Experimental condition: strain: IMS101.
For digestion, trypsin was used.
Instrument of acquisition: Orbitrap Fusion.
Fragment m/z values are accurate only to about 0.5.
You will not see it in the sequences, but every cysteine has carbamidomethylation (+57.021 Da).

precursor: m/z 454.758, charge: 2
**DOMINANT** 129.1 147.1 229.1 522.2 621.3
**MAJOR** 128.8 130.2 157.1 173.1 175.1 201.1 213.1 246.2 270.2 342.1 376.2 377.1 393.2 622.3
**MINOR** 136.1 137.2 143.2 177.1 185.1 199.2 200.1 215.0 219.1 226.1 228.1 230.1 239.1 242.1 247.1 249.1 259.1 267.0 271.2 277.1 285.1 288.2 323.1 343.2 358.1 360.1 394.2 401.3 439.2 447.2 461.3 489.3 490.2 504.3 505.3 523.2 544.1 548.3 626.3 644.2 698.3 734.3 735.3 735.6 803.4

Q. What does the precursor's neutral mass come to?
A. 907.501 Da, i.e. (m/z − 1.00728) × 2.

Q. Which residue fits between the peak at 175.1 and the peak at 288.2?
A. With a residue mass of 113.1, leucine or isoleucine (L/I) matches the gap of 113.1.

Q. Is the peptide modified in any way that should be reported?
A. No, none.

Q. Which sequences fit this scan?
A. SSLVEFVK 99%

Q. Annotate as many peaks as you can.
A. 129.1: y1-H2O, 147.1: y1 or a2, 157.1: b2-H2O, 175.1: b2, 228.1: y2-H2O, 246.2: y2, 270.2: b3-H2O, 288.2: b3, 393.2: y3, 394.2: y3 M+1, 504.3: y4-H2O, 522.2: y4, 523.2: y4 M+1, 621.3: y5, 734.3: y6, 735.3: y6 M+1, 803.4: y7-H2O

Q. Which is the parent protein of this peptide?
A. Methylglyoxal synthase (mgsA, Q10YJ6), residues 165 to 172.

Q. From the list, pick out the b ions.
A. b2 and b3.

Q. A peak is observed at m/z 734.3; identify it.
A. At m/z 734.3 the ion is y6, which denotes the last 6 residues (LVEFVK), charge 1+.